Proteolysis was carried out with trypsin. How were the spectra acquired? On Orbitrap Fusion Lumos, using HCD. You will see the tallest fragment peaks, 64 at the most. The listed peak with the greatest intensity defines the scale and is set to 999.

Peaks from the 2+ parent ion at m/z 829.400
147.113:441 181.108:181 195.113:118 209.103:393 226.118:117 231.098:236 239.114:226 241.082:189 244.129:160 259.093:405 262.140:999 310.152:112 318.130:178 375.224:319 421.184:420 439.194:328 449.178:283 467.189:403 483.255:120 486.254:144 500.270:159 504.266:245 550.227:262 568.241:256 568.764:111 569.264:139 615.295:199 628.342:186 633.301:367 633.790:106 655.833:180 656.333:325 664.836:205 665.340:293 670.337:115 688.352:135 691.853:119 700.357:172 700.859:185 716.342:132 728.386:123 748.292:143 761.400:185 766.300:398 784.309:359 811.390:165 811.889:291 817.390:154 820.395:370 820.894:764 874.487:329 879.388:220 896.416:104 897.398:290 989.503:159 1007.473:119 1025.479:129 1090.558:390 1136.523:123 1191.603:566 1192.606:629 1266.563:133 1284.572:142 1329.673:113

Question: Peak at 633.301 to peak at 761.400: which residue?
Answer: Observed difference: 128.099. Matching residue: lysine (K). Residue mass: 128.095.

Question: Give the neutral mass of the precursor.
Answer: Neutral mass: 1656.785 Da; formula: (m/z − 1.00728) × 2.

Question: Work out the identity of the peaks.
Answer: y1 +K 147.113; y2 +D 262.140; y3 +I 375.224; y4 +E 504.266; y5 +E 633.301; y6 +K 761.400; y7 +L 874.487; y8 +D 989.503; y9 +T 1090.558; y10 +T 1191.603; y11²⁺ +H 664.836; y12²⁺ +A 700.357; b2 +EE 259.093; b4 +AH 467.189; b5 +T 568.241; b7 +TD 784.309; b8 +L 897.398; b9 +K 1025.479; y2-H2O 244.129; y4-H2O 486.254; y5-H2O 615.295; y11-H2O²⁺ 655.833; y11-NH3²⁺ 656.333; y12-NH3²⁺ 691.853; b2-H2O 241.082; b4-H2O 449.178; b5-H2O 550.227; b7-H2O 766.300; b8-H2O 879.388; b9-H2O 1007.473; b10-H2O 1136.523; b10-H2O²⁺ 568.764; b10-NH3²⁺ 569.264; b11-NH3 1266.563; a2 231.098; a4 439.194; prec-H2O²⁺ 820.395; prec-NH3²⁺ 820.894; internal AH-CO 181.108; internal AH 209.103; internal HT 239.114; internal AHT 310.152; internal TTD 318.130; internal LKEE 500.270; y11²⁺ M+1 665.340; y12²⁺ M+1 700.859; y10 M+1 1192.606

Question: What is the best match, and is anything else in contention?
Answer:
1. EEAHTTDLKEEIDK (confidence 99%)